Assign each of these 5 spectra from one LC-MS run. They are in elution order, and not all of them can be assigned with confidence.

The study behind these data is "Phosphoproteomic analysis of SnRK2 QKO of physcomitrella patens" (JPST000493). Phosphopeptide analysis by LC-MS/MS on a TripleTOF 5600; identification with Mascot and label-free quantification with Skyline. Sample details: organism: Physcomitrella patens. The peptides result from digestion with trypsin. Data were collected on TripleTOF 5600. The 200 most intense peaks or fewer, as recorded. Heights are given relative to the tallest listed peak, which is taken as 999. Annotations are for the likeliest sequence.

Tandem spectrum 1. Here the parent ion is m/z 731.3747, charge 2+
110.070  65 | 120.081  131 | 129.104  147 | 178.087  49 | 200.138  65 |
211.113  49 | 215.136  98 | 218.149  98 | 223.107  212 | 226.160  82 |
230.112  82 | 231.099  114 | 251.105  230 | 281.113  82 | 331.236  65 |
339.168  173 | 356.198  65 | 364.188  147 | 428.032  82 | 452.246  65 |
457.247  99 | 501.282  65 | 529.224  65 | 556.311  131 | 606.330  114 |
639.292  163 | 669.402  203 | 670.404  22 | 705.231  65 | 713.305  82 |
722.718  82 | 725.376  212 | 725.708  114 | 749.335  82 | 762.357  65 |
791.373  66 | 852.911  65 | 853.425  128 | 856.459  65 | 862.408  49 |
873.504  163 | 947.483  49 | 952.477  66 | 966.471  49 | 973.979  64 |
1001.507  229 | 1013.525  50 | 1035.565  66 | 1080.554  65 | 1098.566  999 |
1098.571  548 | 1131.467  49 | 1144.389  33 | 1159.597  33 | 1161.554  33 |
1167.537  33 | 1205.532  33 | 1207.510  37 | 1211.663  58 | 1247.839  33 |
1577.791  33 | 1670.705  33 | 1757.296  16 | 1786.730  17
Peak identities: 218.149 (y2), 331.236 (y3), 791.373 (y7), 1001.507 (y9), 1098.566 (y10), 1211.663 (y11), 606.330 (y11++), 251.105 (b2), 364.188 (b3), 129.104 (y1-H2O), 200.138 (y2-H2O), 1080.554 (y10-H2O), 223.107 (a2)
ID: SYLPPLTDDEIAK, 99%

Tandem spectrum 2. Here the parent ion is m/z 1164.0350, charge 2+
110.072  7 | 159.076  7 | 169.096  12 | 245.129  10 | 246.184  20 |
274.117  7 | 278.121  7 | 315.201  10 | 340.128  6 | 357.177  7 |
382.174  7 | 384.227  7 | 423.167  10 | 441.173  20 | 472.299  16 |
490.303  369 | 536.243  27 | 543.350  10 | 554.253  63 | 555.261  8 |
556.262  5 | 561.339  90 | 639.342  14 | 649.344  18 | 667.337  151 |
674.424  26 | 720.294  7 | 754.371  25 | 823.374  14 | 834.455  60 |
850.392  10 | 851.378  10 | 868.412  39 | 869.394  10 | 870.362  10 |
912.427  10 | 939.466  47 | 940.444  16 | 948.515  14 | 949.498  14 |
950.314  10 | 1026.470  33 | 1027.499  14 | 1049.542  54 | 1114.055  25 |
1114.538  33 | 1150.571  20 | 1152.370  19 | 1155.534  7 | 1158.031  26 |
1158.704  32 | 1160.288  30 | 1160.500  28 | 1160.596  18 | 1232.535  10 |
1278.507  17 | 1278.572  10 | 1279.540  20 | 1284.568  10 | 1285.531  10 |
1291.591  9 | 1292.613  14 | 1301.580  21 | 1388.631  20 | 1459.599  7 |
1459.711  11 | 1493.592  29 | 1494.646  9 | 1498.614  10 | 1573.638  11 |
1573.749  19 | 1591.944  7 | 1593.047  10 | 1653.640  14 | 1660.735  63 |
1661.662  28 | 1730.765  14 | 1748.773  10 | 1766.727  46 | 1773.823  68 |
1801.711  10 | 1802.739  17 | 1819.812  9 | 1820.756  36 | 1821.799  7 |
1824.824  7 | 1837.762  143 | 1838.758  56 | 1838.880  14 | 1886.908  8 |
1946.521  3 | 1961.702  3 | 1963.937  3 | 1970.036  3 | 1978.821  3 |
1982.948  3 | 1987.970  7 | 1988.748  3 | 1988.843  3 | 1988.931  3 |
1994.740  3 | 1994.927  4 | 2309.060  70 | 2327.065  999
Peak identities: 246.184 (y2), 490.303 (y4), 561.339 (y5), 674.424 (y6), 834.455 (y7), 948.515 (y8), 1049.542 (y9), 1150.571 (y10), 1301.580 (y11), 1388.631 (y12), 1660.735 (y15), 1773.823 (y16), 1886.908 (y17), 1987.970 (y18), 340.128 (b3), 441.173 (b4), 554.253 (b5), 667.337 (b6), 754.371 (b7), 868.412 (b8), 939.466 (b9), 1026.470 (b10), 1278.507 (b12), 1493.592 (b14), 1653.640 (b15), 1766.727 (b16), 1837.762 (b17), 1284.568 (y11-NH3), 423.167 (b4-H2O), 536.243 (b5-H2O), 850.392 (b8-H2O), 851.378 (b8-NH3), 1820.756 (b17-NH3), 639.342 (a6), 1155.534 (parent-NH3++), 2327.065 (parent), 159.076 (int. AS), 169.096 (int. AP), 245.129 (int. PF), 110.072 (immonium H), 555.261 (b5 isotope), 556.262 (b5 2nd isotope), 1838.758 (b17 isotope)
ID: HSDTIISNASC[Trioxidation]TTNC[Carbamidomethyl]LAPFVK, 90%

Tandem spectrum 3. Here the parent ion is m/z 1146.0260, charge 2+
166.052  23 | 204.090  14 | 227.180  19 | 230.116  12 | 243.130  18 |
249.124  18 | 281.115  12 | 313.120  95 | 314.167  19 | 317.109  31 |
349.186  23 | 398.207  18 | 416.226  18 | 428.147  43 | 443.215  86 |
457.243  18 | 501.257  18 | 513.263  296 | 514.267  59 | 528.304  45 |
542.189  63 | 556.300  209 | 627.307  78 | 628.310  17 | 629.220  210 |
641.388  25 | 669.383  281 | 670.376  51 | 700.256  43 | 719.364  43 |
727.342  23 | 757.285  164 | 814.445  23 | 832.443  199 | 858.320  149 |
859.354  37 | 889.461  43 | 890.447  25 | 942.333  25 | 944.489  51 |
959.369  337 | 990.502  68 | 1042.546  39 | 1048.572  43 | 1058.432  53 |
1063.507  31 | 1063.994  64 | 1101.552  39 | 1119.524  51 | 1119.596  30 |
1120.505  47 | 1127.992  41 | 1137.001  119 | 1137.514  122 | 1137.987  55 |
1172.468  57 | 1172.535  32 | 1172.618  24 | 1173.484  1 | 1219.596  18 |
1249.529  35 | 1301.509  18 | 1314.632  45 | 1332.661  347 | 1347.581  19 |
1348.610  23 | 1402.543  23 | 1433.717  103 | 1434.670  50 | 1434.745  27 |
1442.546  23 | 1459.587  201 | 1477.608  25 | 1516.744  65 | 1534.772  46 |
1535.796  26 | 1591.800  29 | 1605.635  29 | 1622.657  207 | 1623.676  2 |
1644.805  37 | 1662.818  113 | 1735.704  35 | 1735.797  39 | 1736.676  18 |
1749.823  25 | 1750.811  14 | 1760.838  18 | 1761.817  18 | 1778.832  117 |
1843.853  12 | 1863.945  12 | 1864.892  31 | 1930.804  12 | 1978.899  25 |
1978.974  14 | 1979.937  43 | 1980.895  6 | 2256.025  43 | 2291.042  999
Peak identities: 166.052 (y1), 313.120 (y2), 428.147 (y3), 542.189 (y4), 629.220 (y5), 700.256 (y6), 757.285 (y7), 858.320 (y8), 959.369 (y9), 1058.432 (y10), 1172.468 (y11), 1301.509 (y12), 1459.587 (y14), 1622.657 (y15), 1735.704 (y16), 314.167 (b3), 443.215 (b4), 556.300 (b5), 669.383 (b6), 832.443 (b7), 889.461 (b8), 990.502 (b9), 1332.661 (b12), 1433.717 (b13), 1534.772 (b14), 1591.800 (b15), 1662.818 (b16), 1749.823 (b17), 1978.899 (b19), 249.124 (y2-CH4SO), 942.333 (y9-NH3), 1442.546 (y14-NH3), 1605.635 (y15-NH3), 814.445 (b7-H2O), 1101.552 (b10-H2O), 1314.632 (b12-H2O), 1516.744 (b14-H2O), 1644.805 (b16-H2O), 528.304 (a5), 1137.001 (parent-H2O++), 243.130 (int. EL), 317.109 (int. SND)
ID: IAEELIYGTENVTTGASNDFM[Oxidation], 99%

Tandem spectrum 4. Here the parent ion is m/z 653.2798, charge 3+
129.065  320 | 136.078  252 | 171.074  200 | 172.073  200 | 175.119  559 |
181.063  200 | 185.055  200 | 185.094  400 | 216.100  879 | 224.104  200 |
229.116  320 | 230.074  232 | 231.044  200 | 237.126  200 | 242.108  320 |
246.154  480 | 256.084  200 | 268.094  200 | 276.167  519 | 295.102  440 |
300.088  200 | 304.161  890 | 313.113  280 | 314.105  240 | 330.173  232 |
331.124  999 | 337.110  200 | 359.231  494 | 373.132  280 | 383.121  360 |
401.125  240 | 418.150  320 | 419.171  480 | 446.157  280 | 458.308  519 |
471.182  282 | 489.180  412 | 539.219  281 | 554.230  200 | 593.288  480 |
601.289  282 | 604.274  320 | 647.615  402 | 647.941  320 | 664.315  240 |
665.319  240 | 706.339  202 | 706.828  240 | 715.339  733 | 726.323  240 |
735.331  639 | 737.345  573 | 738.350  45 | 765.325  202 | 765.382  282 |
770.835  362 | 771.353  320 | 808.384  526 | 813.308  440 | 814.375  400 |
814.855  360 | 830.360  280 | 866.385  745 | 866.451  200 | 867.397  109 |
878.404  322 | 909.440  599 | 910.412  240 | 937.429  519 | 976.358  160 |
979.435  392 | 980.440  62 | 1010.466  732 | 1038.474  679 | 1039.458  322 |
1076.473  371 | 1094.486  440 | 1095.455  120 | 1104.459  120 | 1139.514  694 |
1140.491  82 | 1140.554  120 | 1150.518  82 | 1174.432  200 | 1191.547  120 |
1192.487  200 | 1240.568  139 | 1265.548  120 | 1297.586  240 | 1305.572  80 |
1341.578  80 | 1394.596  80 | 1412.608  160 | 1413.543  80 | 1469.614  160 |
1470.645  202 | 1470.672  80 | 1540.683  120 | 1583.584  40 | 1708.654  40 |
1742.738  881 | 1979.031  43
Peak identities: 175.119 (y1), 246.154 (y2), 458.308 (y4), 866.385 (y5), 937.429 (y6), 1038.474 (y7), 1139.514 (y8), 1240.568 (y9), 1297.586 (y10), 1412.608 (y11), 1469.614 (y12), 735.331 (y12++), 1540.683 (y13), 770.835 (y13++), 1742.738 (y15), 216.100 (b2), 331.124 (b3), 418.150 (b4), 1394.596 (y11-H2O), 726.323 (y12-H2O++), 313.113 (b3-H2O), 401.125 (b4-NH3), 471.182 (b5-H2O), 647.615 (parent-NH3+++), 867.397 (y5 isotope)
ID: TNDSAGDGTTTAC[Glutathione]VLAR, 90%

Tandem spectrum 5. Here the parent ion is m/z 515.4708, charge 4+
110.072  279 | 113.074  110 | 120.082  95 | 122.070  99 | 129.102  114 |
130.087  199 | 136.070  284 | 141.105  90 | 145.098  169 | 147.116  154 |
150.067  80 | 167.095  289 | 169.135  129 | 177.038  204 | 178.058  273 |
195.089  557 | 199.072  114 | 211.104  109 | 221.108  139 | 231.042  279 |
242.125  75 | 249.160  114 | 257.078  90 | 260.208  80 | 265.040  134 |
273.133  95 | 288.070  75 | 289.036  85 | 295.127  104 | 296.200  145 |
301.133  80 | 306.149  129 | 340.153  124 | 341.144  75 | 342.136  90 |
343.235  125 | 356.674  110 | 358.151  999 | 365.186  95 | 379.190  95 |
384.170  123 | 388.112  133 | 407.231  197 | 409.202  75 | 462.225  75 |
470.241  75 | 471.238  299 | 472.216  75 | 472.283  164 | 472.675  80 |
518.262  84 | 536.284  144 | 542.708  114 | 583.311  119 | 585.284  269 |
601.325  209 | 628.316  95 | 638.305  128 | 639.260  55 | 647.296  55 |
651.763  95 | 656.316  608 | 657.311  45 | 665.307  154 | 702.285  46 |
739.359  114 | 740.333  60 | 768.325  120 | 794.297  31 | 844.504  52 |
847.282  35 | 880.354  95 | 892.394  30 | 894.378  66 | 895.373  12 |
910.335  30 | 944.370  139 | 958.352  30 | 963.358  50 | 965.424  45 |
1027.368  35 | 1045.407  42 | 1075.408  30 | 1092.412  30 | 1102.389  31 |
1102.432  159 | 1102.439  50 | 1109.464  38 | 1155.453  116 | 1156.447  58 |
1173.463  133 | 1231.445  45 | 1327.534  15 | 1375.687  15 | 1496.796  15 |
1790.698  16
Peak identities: 147.116 (y1), 407.231 (y3), 536.284 (y4), 665.307 (y5), 1231.445 (y8), 651.763 (y9++), 702.285 (y10++), 195.089 (b2), 358.151 (b3), 471.238 (b4), 585.284 (b5), 656.316 (b6), 379.190 (b7++), 129.102 (y1-H2O), 130.087 (y1-NH3), 343.235 (y3-CH4SO), 472.283 (y4-CH4SO), 518.262 (y4-H2O), 601.325 (y5-CH4SO), 647.296 (y5-H2O), 638.305 (b6-H2O), 739.359 (b7-H2O), 740.333 (b7-NH3), 167.095 (a2), 301.133 (int. HY), 110.072 (immonium H)
ID: GHYLNATAGTC[Glutathione]EEM[Oxidation]IK, 35%; or GHYLNATAGTC[Glutathione]EEM[Oxidation]LK, 35%